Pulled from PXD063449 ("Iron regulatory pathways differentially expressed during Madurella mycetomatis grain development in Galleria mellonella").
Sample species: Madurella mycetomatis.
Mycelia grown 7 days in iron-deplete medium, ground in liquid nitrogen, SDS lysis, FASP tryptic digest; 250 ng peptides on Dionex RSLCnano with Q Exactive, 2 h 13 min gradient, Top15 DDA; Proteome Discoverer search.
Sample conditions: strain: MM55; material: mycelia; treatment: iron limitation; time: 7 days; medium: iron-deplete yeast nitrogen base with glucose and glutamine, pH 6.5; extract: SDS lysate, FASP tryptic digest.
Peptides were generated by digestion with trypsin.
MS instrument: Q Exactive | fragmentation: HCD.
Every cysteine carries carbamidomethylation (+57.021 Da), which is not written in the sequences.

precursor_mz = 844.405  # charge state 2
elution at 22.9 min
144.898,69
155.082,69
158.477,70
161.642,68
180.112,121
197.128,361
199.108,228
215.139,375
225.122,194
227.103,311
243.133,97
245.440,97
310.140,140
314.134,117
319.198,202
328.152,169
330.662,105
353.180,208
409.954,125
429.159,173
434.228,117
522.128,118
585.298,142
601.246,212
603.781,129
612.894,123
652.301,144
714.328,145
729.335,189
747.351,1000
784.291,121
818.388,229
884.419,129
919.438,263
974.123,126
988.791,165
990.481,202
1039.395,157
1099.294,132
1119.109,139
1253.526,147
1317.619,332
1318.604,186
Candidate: EIQPETATAPTDDTAK, firm
Modified residues: none
Theoretical neutral mass: 1686.7948 Da
Matched intensity: 62%
Backbone bonds with an ion: 8 of 15
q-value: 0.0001
Neutral mass: 1686.795 Da
Fragment ions: 199.108 = internal-PT; 215.139 = a2; 225.122 = b2-H2O; 227.103 = internal-PE; 243.133 = b2; 310.140 = internal-PET-H2O; 314.134 = internal-PTD; 319.198 = y3; 328.152 = internal-PET; 353.180 = b3-H2O; 429.159 = internal-PTDD; 434.228 = y4; 601.246 = internal-PTDDTA; 714.328 = y14-H2O^2; 729.335 = y7-H2O; 747.351 = y7; 818.388 = y8; 919.438 = y9; 990.481 = y10; 1317.619 = y13